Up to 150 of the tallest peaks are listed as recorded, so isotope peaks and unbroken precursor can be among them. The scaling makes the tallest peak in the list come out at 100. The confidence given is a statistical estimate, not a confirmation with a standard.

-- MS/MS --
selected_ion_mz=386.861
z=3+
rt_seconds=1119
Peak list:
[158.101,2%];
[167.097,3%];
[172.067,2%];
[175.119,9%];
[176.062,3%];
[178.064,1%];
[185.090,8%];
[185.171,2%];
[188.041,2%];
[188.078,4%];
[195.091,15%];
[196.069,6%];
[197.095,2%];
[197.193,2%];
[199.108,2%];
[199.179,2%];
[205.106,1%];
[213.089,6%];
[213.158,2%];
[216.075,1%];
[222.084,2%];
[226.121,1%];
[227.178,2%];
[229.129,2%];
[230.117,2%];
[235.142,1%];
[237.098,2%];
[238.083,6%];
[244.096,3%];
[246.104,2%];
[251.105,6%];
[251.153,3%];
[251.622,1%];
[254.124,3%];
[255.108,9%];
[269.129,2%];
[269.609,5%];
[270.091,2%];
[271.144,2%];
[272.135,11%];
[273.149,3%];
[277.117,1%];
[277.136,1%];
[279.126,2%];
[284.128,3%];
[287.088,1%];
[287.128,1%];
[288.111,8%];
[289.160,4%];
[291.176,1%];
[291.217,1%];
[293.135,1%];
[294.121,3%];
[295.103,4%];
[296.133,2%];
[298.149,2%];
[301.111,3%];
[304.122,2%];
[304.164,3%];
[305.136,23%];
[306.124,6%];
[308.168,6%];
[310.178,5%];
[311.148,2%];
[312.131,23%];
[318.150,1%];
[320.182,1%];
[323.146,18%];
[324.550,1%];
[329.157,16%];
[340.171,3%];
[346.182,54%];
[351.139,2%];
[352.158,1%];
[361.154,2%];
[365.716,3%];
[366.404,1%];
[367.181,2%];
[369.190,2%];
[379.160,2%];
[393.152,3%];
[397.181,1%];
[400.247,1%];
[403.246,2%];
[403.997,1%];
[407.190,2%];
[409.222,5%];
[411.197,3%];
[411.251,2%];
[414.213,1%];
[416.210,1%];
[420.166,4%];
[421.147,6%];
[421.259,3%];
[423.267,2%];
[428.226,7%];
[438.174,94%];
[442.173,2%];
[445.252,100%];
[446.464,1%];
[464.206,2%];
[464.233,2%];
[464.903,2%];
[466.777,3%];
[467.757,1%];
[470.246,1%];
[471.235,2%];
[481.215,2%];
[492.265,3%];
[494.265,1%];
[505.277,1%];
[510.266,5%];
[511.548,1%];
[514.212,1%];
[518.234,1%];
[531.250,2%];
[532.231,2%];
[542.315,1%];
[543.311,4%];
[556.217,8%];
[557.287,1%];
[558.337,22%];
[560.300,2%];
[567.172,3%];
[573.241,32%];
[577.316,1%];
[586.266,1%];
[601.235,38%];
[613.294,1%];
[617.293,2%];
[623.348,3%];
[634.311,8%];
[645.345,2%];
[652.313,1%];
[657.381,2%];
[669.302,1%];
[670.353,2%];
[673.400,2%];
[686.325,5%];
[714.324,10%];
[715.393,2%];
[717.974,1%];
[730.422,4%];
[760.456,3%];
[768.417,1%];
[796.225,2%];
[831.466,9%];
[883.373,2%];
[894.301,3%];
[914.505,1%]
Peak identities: [(175.119, "y1+ +R"), (289.160, "y2+ +N"), (346.182, "y3+ +G"), (445.252, "y4+ +V"), (558.337, "y5+ +L"), (195.091, "b2+ +HG"), (323.146, "b3+ +Q"), (438.174, "b4+ +D"), (601.235, "b5+ +Y"), (714.324, "b6+ +L"), (272.135, "y2-NH3+"), (329.157, "y3-NH3+"), (428.226, "y4-NH3+"), (305.136, "b3-H2O+"), (306.124, "b3-NH3+"), (420.166, "b4-H2O+"), (421.147, "b4-NH3+"), (573.241, "a5+"), (686.325, "a6+"), (213.158, "internal LV")]
First choice: HGQDYLVGNR
Estimated probability: 99%
Mods: none | Chemical formula: C49H75N17O16 | Cleavage: one end was not made by the enzyme | Stretches of unproven order: H1-G2

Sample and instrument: The sample derives from Rattus norvegicus. The study asks how donor age affects liver graft quality during normothermic ex vivo machine perfusion. Livers from 3- and 12-month-old rats were either perfused for 6 hours at 37 °C or kept in static cold storage as reference (6 per group). Liver tissue and bile after perfusion were analysed by label-free proteomics. Sample conditions: strain: Sprague-Dawley; material: liver tissue. The proteins underwent trypsin digestion. Measurements were performed with impact II as the instrument.